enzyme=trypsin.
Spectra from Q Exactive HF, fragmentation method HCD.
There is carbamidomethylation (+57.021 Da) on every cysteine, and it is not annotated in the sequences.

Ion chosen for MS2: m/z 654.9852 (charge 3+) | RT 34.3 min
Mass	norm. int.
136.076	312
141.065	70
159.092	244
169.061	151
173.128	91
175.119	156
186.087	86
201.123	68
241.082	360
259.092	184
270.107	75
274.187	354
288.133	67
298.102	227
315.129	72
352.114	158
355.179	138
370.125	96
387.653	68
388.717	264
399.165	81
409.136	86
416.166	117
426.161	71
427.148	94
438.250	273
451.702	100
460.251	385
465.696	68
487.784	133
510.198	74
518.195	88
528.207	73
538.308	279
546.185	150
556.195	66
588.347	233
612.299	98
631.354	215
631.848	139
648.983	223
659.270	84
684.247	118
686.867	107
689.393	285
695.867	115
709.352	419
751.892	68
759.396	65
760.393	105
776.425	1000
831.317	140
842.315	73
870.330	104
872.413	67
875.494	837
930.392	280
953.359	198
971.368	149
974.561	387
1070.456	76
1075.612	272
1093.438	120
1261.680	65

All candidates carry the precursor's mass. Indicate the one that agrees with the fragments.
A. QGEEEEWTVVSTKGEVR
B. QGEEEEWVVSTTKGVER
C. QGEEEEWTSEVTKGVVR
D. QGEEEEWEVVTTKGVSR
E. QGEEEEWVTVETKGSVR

A, which is QGEEEEWTVVSTKGEVR. b and y ions with a match: 19 for A, 12 for B, 12 for C, 9 for D and 14 for E.

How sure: confident, 99%
Assignments:
m/z 175.119: y(1)
m/z 274.187: y(2)
m/z 460.251: y(4)
m/z 588.347: y(5)
m/z 689.393: y(6)
m/z 776.425: y(7)
m/z 388.717: y(7)++
m/z 875.494: y(8)
m/z 438.250: y(8)++
m/z 974.561: y(9)
m/z 487.784: y(9)++
m/z 1075.612: y(10)
m/z 538.308: y(10)++
m/z 1261.680: y(11)
m/z 631.354: y(11)++
m/z 695.867: y(12)++
m/z 760.393: y(13)++
m/z 612.299: y(16)+++
m/z 186.087: b(2)
m/z 315.129: b(3)
m/z 759.396: y(7)-NH3
m/z 686.867: y(12)-H2O++
m/z 169.061: b(2)-NH3
m/z 298.102: b(3)-NH3
m/z 426.161: b(4)-H2O
m/z 427.148: b(4)-NH3
m/z 684.247: b(6)-H2O
m/z 870.330: b(7)-H2O
m/z 971.368: b(8)-H2O
m/z 648.983: p-H2O+++
m/z 173.128: int(TV-CO)
m/z 201.123: int(TV)
m/z 241.082: int(EE-H2O)
m/z 259.092: int(EE)
m/z 288.133: int(WT)
m/z 159.092: immonium W